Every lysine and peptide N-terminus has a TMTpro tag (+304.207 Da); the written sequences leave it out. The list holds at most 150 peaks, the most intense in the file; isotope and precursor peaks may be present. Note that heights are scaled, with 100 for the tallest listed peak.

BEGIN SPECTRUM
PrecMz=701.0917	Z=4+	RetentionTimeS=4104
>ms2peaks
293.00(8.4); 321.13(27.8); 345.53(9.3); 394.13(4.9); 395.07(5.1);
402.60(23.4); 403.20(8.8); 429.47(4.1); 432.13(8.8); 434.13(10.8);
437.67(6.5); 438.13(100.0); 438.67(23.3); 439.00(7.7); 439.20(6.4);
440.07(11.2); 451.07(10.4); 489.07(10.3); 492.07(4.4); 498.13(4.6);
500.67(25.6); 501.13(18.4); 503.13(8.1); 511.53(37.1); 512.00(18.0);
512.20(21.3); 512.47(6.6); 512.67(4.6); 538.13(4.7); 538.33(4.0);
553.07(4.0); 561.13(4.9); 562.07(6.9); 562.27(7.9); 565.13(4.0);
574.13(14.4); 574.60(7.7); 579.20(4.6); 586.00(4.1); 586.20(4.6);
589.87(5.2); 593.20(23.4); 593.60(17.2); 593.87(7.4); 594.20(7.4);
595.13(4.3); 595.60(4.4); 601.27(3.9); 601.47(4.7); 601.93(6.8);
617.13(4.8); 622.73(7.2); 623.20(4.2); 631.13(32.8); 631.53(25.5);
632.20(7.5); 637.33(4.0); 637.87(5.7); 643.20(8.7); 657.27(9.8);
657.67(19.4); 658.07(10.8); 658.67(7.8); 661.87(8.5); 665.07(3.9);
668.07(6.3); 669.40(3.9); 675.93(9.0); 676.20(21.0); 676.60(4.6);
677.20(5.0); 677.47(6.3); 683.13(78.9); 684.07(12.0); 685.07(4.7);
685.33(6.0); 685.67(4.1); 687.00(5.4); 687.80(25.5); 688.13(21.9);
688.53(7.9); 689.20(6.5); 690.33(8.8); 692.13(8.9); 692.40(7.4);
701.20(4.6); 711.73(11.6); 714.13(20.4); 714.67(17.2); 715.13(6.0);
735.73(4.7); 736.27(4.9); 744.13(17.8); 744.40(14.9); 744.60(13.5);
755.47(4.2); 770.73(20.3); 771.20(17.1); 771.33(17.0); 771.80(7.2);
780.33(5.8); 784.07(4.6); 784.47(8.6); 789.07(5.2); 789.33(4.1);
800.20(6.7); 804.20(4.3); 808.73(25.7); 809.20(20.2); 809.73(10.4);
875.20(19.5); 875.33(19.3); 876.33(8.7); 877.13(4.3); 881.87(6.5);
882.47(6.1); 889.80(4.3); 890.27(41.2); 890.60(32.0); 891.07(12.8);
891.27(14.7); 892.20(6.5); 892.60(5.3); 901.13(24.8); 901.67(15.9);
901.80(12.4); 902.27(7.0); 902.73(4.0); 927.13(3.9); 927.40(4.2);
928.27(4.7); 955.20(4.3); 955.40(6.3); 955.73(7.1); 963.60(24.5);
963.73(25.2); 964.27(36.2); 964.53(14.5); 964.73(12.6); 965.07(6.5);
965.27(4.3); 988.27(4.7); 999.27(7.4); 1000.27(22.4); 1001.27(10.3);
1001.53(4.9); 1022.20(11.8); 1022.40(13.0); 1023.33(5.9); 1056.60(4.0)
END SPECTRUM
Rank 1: EQQNAFYEILNM(ox)PNLN(deam)EEQR 50%; else EQQNAFYEILNM(ox)PN(deam)LNEEQR 25%; else EQQNAFYEILNM(ox)PNLNEEQ(deam)R 10%; else EQQNAFYEILN(deam)M(ox)PNLNEEQR 10%
The doubt is over which residue is modified.
Taxon: Staphylococcus aureus | Neutral mass: 2800.338 Da
What each peak is (best match):
432.13 y3
434.13 b1
562.27 b2
631.13 y10²⁺
676.20 y5
687.80 y11²⁺
690.33 b3
744.40 y12²⁺
771.33 y6-H2O or b10²⁺
789.33 y6
809.20 y13²⁺
875.33 b5
876.33 b5 iso1
890.27 y14²⁺
901.67 b12²⁺
964.27 y15²⁺
1022.40 b6
1023.33 b6 iso1

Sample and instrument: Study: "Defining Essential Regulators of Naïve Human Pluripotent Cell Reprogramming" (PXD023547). Species: Homo sapiens. Recorded for this sample: material: pluripotent stem cell chromatin; extract: anti-PCGF3+5 chromatin immunoprecipitation (RIME). The enzyme used for digestion was trypsin. Run on Orbitrap Fusion Lumos, fragmented with CID. Fragment tolerance: 0.5 m/z.